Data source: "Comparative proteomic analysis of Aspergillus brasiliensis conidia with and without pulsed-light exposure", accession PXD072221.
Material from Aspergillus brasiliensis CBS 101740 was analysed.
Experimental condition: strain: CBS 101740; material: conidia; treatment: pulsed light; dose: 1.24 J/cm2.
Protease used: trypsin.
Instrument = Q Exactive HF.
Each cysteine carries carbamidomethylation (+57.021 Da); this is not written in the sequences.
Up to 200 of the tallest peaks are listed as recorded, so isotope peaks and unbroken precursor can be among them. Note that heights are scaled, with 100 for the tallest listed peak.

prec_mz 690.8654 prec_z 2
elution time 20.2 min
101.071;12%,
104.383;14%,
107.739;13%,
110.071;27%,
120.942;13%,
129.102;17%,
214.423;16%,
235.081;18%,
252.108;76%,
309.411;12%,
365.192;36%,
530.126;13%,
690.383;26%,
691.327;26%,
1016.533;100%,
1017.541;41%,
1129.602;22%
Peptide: NHLPSTTSTPGLR
Confidence in the match: tentative
Observed mass: 1379.716 Da
Explained peaks: 1016.533 is y10, 1129.602 is y11 +L, 252.108 is b2 +NH, 365.192 is b3 +L, 235.081 is b2-NH3, 110.071 is imm H, 1017.541 is y10 M+1